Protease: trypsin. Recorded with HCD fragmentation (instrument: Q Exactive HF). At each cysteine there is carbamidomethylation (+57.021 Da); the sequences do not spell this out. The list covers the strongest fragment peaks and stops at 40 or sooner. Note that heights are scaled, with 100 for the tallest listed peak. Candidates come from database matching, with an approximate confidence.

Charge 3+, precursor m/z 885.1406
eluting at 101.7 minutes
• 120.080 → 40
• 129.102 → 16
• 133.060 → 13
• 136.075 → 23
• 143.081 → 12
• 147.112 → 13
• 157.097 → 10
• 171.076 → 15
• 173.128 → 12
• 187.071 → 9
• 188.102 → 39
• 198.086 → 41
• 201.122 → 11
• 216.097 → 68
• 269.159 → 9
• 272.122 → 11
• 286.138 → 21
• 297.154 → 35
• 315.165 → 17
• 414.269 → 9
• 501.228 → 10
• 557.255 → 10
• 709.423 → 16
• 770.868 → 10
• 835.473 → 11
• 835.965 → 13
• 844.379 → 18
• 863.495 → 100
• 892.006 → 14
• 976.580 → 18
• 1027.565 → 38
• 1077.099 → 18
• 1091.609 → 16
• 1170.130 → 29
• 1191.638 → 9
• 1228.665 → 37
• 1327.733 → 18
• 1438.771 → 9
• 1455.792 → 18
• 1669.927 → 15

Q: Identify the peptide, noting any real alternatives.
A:
1. NTVGEVGDVITIQVHDIPGPPTGPIK (99%)

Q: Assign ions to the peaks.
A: {"863.495": "y9", "216.097": "b2", "198.086": "b2-H2O", "188.102": "a2", "1027.565": "y20++", "1228.665": "y12", "297.154": "b3-H2O", "1170.130": "y23++", "286.138": "internal VGE", "1077.099": "y21++", "1455.792": "y14", "976.580": "y10", "1327.733": "y13", "315.165": "b3", "709.423": "y7", "129.102": "y1-H2O", "1091.609": "y11", "1669.927": "y16", "892.006": "y17++", "147.112": "y1", "173.128": "internal TV-CO", "272.122": "internal VGD", "835.473": "y16++", "201.122": "internal TV", "501.228": "b5", "157.097": "internal VG", "414.269": "y4", "187.071": "internal GE", "1438.771": "y14-NH3"}

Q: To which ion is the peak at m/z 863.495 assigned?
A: That's y9 at m/z 863.495, in other words the last 9 residues (PGPPTGPIK), charge 1+.

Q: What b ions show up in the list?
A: b2, b3 and b5.

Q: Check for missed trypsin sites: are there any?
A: Zero missed sites.

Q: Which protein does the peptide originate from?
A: Titin (Ttn, A2ASS6), residues 22931 to 22956.